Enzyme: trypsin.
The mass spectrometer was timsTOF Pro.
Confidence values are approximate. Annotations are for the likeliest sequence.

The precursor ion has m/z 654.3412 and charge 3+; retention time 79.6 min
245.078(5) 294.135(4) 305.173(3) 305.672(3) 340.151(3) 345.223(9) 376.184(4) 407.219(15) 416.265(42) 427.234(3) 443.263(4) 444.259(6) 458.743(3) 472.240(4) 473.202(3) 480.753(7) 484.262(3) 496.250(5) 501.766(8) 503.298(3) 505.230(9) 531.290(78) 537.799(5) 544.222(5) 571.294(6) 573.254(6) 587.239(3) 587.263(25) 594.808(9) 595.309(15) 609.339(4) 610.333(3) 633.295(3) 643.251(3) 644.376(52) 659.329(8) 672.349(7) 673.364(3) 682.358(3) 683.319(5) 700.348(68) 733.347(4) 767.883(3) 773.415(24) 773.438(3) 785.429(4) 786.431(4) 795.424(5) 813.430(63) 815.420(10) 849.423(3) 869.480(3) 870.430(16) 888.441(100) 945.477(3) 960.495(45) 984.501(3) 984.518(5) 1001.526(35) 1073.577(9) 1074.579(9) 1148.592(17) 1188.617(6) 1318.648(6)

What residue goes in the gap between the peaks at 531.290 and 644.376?
The gap comes to 113.086. The residue that fits is leucine or isoleucine (L/I), residue mass 113.084.

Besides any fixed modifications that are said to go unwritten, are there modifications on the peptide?
Yes, namely carbamidomethylation on C5.

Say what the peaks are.
- 888.441: y8
- 531.290: y5
- 700.348: b6
- 813.430: b7
- 644.376: y6
- 960.495: b8
- 416.265: y4
- 1001.526: y9
- 587.263: b5
- 773.415: y7
- 1148.592: y10
- 870.430: y8-18
- 407.219: b7(2+)
- 505.230: internal-FIDE
- 1074.579: b9 isotope
- 345.223: y3
- 1073.577: b9
- 594.808: b10(2+)
- 659.329: b11(2+)
- 672.349: a6
- 480.753: b8(2+)
- 1188.617: b10
- 683.319: b6-17
- 245.078: internal-DE
- 795.424: b7-18
- 294.135: b5(2+)
- 472.240: b8-17(2+)
- 984.501: y9-17
- 484.262: internal-PC[Carbamidomethyl]IL
- 427.234: b4

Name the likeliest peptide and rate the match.
KNSPC[Carbamidomethyl]ILFIDEIDAIGR - high, 99%

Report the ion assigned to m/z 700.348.
m/z 700.348 is b6: the first 6 residues (KNSPCI), charge 1+.

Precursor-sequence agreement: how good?
The calculated m/z is 654.3435, so the error is -3.6 ppm.